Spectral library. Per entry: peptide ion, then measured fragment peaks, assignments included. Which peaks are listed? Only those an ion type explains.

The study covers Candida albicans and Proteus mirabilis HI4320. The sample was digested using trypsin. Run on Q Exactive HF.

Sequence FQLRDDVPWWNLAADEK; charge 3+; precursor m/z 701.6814
120.081 5229 "immonium F"
129.102 2054 "y1-H2O"
147.112 1962 "y1"
157.133 1026 "internal LA-CO"
159.091 7441 "immonium W"
185.129 889 "internal LA"
200.138 1164 "internal NL-CO"
228.133 1793 "internal NL"
256.143 2227 "internal PW-CO"
258.145 2410 "y2-H2O"
276.156 1990 "y2"
284.138 2542 "internal PW"
301.128 1715 "internal WN"
388.183 938 "b6²⁺"
462.221 2418 "y4"
533.256 2991 "y5"
646.337 1176 "y6"
760.379 1635 "y7"
775.372 10000 "b6"
777.386 835 "b12-NH3²⁺"
874.440 4055 "b7"
946.453 2223 "y8"
1157.590 1414 "b9"
Probability correct: 0.99

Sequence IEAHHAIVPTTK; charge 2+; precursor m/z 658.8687
129.102 6546 "y1-H2O"
130.086 2781 "y1-NH3"
147.112 3218 "y1"
215.138 1221 "a2"
230.149 2178 "y2-H2O"
243.133 1520 "b2"
248.160 5073 "y2"
282.144 1997 "internal PTT-H2O"
300.155 662 "internal PTT"
322.187 1974 "internal HAI"
338.145 677 "internal EAH"
346.161 987 "internal AHH"
349.208 1606 "y3"
417.195 860 "internal AHHA"
421.254 2817 "internal HAIV"
423.235 2956 "a4"
428.249 2157 "y4-H2O"
433.756 716 "y8²⁺"
446.260 10000 "y4"
451.229 2749 "b4"
545.331 1480 "y5"
560.294 2484 "a5"
588.286 2586 "b5"
729.448 2040 "y7"
744.411 1477 "a7"
772.408 4345 "b7"
843.479 694 "a8"
866.506 1741 "y8"
871.478 3574 "b8"
Probability correct: 0.99

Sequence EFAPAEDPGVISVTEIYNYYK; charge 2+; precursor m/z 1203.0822
120.081 618 "immonium F"
129.102 631 "y1-H2O"
136.076 1283 "immonium Y"
147.113 638 "y1"
240.135 486 "internal APA"
249.123 1992 "a2"
254.150 1908 "internal PGV"
259.108 496 "b2-H2O"
270.109 480 "internal DPG"
277.119 1350 "b2"
298.139 3599 "internal PAE"
310.176 1248 "y2"
316.114 561 "internal AED"
330.146 377 "b3-H2O"
344.183 365 "internal TEI"
348.156 377 "b3"
367.233 1271 "internal PGVI"
369.176 1046 "internal APAE"
391.198 374 "internal IYN"
413.166 10000 "internal PAED"
417.199 584 "internal SVTE"
441.176 717 "internal YNY"
454.265 412 "internal PGVIS"
473.241 1033 "y3"
567.240 677 "internal PAEDPG"
570.253 304 "y4-NH3"
587.284 1301 "y4"
750.345 1715 "y5"
863.431 880 "y6"
992.476 308 "y7"
1093.513 925 "y8"
1192.576 449 "y9"
1279.630 1266 "y10"
1392.707 939 "y11"
1645.846 1470 "y14"
Probability correct: 0.99

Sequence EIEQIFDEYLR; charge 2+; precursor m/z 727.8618
120.081 10000 "immonium F"
136.076 1203 "immonium Y"
175.119 3215 "y1"
215.138 8799 "a2"
225.123 2440 "b2-H2O"
240.098 2717 "internal EQ-H2O"
243.133 1555 "b2"
258.108 2705 "internal EQ"
354.167 1090 "b3-H2O"
371.193 1248 "internal IEQ"
392.148 1271 "internal FDE"
451.268 2255 "y3"
482.231 1161 "b4-H2O"
580.311 4617 "y4"
695.332 2886 "y5"
842.400 6309 "y6"
955.484 3303 "y7"
1083.549 1343 "y8"
1212.575 1198 "y9"
Probability correct: 0.99